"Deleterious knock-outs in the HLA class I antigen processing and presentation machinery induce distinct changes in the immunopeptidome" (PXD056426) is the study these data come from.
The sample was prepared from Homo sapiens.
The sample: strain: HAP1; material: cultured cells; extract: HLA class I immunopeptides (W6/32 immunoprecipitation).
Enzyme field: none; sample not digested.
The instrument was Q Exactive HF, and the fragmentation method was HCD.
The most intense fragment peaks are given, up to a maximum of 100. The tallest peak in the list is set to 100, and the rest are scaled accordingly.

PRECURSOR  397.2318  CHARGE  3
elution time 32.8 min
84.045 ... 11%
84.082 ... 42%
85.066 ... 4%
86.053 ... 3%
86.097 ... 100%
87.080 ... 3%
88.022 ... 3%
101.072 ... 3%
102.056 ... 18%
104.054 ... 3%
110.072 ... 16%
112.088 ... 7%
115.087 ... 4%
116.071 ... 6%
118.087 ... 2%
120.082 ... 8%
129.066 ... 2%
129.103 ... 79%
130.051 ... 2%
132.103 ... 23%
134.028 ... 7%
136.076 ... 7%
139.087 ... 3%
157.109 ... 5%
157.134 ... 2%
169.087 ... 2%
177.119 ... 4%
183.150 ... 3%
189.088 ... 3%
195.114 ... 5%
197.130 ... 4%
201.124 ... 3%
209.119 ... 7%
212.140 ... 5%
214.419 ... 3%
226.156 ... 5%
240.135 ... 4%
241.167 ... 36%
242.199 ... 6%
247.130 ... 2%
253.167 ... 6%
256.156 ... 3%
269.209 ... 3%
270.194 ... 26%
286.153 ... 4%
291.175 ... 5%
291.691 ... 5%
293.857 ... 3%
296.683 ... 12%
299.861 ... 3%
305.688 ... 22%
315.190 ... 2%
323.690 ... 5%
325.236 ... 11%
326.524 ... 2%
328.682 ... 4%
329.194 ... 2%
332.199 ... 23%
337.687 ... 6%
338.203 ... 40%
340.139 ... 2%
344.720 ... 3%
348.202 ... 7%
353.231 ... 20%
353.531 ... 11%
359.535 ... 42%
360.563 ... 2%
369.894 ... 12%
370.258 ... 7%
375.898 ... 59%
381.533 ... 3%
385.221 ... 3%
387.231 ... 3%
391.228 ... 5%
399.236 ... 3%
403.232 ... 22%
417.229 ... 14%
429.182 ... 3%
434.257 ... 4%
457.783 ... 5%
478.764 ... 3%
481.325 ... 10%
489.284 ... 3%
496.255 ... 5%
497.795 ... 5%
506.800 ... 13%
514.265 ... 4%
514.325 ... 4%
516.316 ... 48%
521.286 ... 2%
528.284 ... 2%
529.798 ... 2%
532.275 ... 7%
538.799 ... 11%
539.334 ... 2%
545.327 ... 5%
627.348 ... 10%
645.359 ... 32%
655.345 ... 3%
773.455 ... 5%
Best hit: RLM[Oxidation]KELRDI (high)
Mass error: +7.3 ppm
Precursor neutral mass: 1188.674 Da
Annotation: 84.045 immonium E-18, 84.082 immonium K-17, 86.097 immonium L/I, 102.056 immonium E, 104.054 immonium M, 112.088 immonium R-17, 132.103 y1, 209.119 b3^2, 242.199 a2, 247.130 y2, 253.167 b2-17, 270.194 b2, 328.682 b5-18^2, 337.687 b5^2, 353.231 b3-64, 375.898 precursor-64^3, 385.221 y3-18, 387.231 y6^2, 391.228 precursor-18^3, 399.236 int. ELR, 403.232 y3, 417.229 b3, 481.325 b4-64, 514.265 int. ELRD, 516.316 y4, 521.286 b8-17^2, 529.798 b8^2, 545.327 b4, 627.348 y5-18, 645.359 y5, 773.455 y6